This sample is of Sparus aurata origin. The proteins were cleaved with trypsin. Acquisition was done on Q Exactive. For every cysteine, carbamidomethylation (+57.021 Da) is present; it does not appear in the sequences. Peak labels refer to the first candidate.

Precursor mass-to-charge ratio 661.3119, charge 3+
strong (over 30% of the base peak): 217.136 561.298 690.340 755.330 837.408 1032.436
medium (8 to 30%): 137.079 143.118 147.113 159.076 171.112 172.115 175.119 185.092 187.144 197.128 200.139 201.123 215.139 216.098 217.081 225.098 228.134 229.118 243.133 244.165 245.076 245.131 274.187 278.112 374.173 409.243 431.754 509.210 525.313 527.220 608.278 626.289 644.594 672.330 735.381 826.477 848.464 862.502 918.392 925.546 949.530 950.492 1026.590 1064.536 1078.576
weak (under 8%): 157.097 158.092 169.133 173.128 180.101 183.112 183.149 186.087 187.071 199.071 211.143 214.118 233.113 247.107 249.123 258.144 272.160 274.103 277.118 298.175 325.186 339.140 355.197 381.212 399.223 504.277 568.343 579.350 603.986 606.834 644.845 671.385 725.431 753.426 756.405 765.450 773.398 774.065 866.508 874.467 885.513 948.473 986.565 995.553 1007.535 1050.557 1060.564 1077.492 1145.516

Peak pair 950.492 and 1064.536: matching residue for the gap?
Here the gap is 114.044, a match for asparagine (N) with its residue mass of 114.043.

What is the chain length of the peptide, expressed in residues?
Residue count: 17.

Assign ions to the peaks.
| m/z | ion |
|---|---|
| 175.119 | y1 |
| 274.187 | y2 |
| 504.277 | y4 |
| 561.298 | y5 |
| 690.340 | y6 |
| 837.408 | y7 |
| 950.492 | y8 |
| 1064.536 | y9 |
| 225.098 | b2 |
| 339.140 | b3 |
| 527.220 | b5 |
| 626.289 | b6 |
| 755.330 | b7 |
| 918.392 | b8 |
| 1032.436 | b9 |
| 1145.516 | b10 |
| 158.092 | y1-NH3 |
| 672.330 | y6-H2O |
| 509.210 | b5-H2O |
| 608.278 | b6-H2O |

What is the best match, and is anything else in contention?
SHNSTVEYNIFEGTEVR [99%]

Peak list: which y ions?
y1, y2, y4, y5, y6, y7, y8 and y9.